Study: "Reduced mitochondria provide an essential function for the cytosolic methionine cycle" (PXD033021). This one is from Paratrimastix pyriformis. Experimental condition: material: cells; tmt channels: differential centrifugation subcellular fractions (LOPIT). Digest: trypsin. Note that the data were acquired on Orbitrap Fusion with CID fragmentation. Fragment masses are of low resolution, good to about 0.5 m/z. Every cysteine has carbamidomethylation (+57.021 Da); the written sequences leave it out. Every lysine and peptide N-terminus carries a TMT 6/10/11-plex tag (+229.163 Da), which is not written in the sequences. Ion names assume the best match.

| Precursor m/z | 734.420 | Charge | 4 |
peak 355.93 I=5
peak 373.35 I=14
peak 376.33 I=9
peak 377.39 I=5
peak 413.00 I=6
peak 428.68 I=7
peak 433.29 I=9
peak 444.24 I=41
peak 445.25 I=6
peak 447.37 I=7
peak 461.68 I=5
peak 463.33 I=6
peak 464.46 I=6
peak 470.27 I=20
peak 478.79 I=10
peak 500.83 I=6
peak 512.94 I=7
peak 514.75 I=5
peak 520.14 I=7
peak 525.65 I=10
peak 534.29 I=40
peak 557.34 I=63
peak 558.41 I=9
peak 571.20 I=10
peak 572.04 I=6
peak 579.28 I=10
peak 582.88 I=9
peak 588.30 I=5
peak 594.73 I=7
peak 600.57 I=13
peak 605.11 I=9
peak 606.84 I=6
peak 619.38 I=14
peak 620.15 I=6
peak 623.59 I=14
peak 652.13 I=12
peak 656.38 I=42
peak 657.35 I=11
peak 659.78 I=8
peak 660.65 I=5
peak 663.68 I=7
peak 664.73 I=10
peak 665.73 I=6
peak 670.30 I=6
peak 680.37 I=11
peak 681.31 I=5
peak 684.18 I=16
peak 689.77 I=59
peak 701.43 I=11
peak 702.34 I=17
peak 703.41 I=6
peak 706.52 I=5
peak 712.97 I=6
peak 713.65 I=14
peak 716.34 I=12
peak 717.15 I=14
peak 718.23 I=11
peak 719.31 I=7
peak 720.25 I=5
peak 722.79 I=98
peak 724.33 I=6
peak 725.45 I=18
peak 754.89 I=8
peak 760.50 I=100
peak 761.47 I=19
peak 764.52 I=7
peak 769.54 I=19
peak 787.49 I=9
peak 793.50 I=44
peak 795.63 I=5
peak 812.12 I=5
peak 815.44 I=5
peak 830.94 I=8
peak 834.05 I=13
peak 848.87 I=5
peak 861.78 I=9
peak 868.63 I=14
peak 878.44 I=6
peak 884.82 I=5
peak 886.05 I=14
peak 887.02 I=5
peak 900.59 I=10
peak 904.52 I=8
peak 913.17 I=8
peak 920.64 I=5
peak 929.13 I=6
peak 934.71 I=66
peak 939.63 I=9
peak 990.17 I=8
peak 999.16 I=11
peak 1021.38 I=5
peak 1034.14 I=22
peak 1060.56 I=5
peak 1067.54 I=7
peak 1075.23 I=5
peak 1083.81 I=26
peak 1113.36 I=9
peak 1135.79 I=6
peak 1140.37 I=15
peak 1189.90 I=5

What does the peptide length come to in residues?
25 residues long.

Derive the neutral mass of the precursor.
Neutral mass: 2933.651 Da; formula: (m/z − 1.00728) × 4.

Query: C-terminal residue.
The residue is arginine (R).

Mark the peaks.
y3+ +PTR 373.35
y4+ +A 444.24
y5+ +L 557.34
y6+ +V 656.38
y7+ +L 769.54
y8+ +V 868.63
y11+ +GPI 1135.79
y17++ 886.05
y18++ +P 934.71
y21++ +NDQ 1113.36
b3+ +IVH 579.28
b6+ +MND 939.63
b6++ 470.27
b7+ +Q 1067.54
b7++ 534.29
b8++ +P 582.88
b14++ 900.59
b15++ +G 929.13
b17++ +PI 1034.14
b17+++ 689.77
b18++ +V 1083.81
b18+++ 722.79
b19++ +L 1140.37
b19+++ 760.50
b20+++ +V 793.50
b13-H2O++ 834.05
y4+ isotope 445.25
y5+ isotope 558.41
y6+ isotope 657.35

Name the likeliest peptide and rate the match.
{"IVHMNDQPPIRPGDGPIVLVLAPTR": 0.99}